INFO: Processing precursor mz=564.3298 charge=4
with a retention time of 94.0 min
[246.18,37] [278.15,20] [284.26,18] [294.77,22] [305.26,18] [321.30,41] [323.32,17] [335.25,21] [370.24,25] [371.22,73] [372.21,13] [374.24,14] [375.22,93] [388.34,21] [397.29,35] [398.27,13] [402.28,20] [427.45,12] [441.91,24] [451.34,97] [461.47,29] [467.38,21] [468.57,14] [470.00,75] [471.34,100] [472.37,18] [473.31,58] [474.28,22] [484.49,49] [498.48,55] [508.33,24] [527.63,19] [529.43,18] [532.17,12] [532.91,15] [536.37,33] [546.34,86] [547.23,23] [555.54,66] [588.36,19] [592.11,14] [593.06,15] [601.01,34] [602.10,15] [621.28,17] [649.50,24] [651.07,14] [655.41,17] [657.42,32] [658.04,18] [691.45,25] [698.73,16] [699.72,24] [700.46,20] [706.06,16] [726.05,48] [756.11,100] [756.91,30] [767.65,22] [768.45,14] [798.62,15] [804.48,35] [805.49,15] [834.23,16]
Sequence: [+304.2071]-LC[+57.0215]LIHIENIQGAHK[+304.2071], secure
Modifications: a TMTpro tag on the N-terminus, carbamidomethylation on C2 and a TMTpro tag on K14
Formula: C88[13C]14H170N24[15N]4O26S
Error: -0.5 ppm
Bond coverage: 10 of 13
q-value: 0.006
Protein: Terminal uridylyltransferase 4 (TUT4, Q5TAX3)
Organism: Homo sapiens
Order not shown by the fragments: L1-L3, Q10-G11
Fragment annotation:
ion	m/z
b5++	471.34
y1	451.34
y10+++	484.49
y10++	726.05
b4	804.48
y8++	601.01
y7++	536.37
y9++	657.42
b3	691.45
b8++	649.50
y2	588.36
b9++	706.06
b12++	834.23
b11++	798.62
b4 M+1	805.49

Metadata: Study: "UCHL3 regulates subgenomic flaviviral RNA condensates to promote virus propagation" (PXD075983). Species of origin: Homo sapiens. Conditions of this sample: strain: HEK293; material: streptavidin pulldown of cell lysate; extract: biotinylated proteins (BASU proximity labelling, streptavidin enrichment); mixed conditions: ZIKV sfRNA-BoxB or control RNA motif, Zika virus or mock infection. Digestion: trypsin. Setup: Q Exactive HF, CID. MS2 resolution: low (0.5 m/z tolerance).